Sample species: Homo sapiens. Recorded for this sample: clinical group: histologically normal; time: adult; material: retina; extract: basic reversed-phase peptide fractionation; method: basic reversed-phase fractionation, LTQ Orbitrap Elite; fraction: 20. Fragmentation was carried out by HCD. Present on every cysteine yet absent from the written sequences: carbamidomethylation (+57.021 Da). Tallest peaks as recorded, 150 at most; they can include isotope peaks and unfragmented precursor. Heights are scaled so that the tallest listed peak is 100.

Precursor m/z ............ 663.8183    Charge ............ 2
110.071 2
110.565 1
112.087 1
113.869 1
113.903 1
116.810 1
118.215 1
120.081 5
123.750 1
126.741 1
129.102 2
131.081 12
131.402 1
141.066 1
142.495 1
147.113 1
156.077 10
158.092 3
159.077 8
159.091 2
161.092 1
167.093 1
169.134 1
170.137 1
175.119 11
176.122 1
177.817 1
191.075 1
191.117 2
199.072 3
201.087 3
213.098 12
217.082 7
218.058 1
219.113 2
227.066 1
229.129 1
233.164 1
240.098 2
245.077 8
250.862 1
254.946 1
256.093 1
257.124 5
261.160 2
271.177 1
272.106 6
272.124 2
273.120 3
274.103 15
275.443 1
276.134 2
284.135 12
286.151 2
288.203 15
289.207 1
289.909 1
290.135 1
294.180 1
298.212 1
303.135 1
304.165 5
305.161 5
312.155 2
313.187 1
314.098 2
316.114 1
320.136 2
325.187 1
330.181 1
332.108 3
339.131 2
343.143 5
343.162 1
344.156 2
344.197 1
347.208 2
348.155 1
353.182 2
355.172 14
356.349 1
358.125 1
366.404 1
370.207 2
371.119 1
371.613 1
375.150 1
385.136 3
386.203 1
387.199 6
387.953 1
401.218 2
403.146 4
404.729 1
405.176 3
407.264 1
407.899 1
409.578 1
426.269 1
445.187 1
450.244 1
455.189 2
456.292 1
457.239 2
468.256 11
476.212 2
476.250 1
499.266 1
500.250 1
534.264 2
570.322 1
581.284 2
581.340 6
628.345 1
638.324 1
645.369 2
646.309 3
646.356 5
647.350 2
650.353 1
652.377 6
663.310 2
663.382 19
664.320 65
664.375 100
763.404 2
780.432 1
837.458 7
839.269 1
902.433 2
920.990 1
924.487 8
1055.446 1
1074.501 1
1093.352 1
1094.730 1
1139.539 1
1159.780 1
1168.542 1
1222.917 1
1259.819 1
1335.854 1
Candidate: SADESGQALLAAGH (prob. 99%)
Protein: Spectrin alpha chain, non-erythrocytic 1 (SPTAN1, Q13813); Species: Homo sapiens; Order not fixed by the main ion series: S1-A2
Marked peaks:
110.071	imm(H)
131.081	a2
141.066	b2-H2O
156.077	y1
159.077	b2
199.072	internal ES-H2O
213.098	y2
217.082	internal ES
227.066	internal DE-H2O
245.077	internal DE
256.093	b3-H2O
257.124	internal GQA
273.120	internal SGQ
274.103	b3
284.135	y3
298.212	internal ALL
313.187	internal QAL
314.098	internal DES-H2O
316.114	internal ADE
332.108	internal DES
344.156	internal SGQA
355.172	y4
370.207	internal GQAL
375.150	a4
385.136	b4-H2O
403.146	b4
426.269	internal QALL
468.256	y5
581.340	y6
652.377	y7
763.404	y8-NH3
780.432	y8
837.458	y9
924.487	y10